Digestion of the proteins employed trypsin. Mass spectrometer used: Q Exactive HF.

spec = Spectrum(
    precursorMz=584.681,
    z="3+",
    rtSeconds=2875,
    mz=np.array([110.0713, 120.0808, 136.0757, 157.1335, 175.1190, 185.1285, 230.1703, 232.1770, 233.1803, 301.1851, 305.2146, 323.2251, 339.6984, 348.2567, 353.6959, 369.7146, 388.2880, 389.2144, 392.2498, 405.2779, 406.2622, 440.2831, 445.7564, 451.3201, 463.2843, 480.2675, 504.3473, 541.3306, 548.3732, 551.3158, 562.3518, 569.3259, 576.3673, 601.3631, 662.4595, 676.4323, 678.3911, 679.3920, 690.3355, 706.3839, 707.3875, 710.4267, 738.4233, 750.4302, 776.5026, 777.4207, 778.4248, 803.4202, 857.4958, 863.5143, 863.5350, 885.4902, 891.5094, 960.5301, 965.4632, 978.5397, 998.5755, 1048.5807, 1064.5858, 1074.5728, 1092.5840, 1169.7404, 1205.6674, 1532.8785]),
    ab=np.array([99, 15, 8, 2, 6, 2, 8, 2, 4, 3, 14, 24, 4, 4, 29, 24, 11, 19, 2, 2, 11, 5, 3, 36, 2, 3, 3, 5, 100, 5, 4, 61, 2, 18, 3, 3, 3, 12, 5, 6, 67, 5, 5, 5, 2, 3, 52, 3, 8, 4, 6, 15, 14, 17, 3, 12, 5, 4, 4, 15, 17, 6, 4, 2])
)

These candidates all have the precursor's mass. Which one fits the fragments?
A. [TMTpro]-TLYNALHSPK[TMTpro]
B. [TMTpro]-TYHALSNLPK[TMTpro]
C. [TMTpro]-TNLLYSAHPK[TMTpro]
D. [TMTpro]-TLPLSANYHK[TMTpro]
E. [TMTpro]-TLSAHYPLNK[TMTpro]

Choice B, [TMTpro]-TYHALSNLPK[TMTpro].

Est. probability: 99%
Peak annotations:
110.0713	imm H
136.0757	imm Y
157.1335	int(AL-CO)
185.1285	int(AL)
305.2146	intact tag
353.6959	b3^2
389.2144	b4^2
406.2622	b1
445.7564	b5^2
451.3201	y1
480.2675	b6-H2O^2
541.3306	a2
548.3732	y2
551.3158	b2-H2O
569.3259	b2
678.3911	a3
706.3839	b3
777.4207	b4